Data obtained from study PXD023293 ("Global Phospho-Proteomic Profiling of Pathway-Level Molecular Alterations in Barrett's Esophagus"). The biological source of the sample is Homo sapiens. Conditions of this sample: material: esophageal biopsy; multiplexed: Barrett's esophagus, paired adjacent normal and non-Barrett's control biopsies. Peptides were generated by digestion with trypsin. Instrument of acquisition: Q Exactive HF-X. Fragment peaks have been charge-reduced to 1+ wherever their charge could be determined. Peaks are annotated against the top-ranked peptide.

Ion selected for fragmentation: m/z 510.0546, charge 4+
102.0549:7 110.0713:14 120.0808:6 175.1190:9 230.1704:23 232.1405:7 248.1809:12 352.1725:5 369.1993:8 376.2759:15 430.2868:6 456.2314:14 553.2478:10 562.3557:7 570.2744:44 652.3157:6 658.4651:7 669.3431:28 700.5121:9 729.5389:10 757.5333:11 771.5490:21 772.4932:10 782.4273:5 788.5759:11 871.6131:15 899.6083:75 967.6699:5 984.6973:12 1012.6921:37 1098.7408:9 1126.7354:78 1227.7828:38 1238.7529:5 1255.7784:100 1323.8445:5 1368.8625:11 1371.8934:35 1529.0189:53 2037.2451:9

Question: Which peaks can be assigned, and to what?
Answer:
y1	175.12
y2	232.14
y3	369.20
y4	456.23
y5	570.27
y6	669.34
y7	782.43
b2	700.51
b3	771.55
b4	899.61
b5	1012.69
b6	1126.74
b7	1255.78
b8	1368.86
y3-NH3	352.17
y5-NH3	553.25
y6-NH3	652.32
b7-NH3	1238.75
a4	871.61
a5	984.70
a6	1098.74
a7	1227.78
imm E	102.05
imm H	110.07
whole tag	230.17

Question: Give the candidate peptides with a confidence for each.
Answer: [+229.1629]-LK[+229.1629]AQLNELVNSHGR
Chance of being right: 99%

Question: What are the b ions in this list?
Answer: b2, b3, b4, b5, b6, b7 and b8.

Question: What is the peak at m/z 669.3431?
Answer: m/z 669.3431 is assigned as y6, that is, the last 6 residues (VNSHGR), charge 1+.

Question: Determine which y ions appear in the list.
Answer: y1, y2, y3, y4, y5, y6 and y7.

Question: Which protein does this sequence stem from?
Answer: Envoplakin (EVPL, Q92817), residues 1273 to 1286.